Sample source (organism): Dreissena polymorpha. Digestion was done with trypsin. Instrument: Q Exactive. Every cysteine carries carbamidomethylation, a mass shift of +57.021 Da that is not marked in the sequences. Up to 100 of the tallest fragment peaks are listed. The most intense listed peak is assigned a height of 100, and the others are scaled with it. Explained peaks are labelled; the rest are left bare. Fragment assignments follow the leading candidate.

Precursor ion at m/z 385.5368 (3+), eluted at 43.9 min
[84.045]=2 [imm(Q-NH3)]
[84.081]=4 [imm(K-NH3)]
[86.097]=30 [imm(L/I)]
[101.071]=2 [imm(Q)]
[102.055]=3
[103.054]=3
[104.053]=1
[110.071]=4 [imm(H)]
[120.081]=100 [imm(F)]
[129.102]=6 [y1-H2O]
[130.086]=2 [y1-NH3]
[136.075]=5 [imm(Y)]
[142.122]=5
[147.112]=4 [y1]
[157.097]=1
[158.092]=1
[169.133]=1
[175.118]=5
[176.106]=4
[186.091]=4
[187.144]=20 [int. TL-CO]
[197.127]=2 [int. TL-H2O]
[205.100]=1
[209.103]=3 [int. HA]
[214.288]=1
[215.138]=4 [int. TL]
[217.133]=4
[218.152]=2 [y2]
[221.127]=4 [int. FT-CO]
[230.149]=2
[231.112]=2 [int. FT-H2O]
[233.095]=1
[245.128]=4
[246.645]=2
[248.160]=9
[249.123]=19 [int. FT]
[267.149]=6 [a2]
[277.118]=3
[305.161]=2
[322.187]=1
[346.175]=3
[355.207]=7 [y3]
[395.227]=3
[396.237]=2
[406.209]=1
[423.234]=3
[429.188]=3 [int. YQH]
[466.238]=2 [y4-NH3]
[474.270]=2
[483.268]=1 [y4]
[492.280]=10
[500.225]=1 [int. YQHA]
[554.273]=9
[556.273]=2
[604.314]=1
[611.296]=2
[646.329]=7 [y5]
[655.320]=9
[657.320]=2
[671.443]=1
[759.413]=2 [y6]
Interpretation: FFTLYQHAK (prob. 90%); else FTFLYQHAK (prob. 10%)
These differ by one swap of neighbours.
Formula: C57H79N13O13 | Calculated mass: 1153.5920 Da | Mass error: -3.0 ppm | Explained intensity: 69% | Precursor neutral mass: 1153.589 Da | Residues the ladder does not order: F1-T3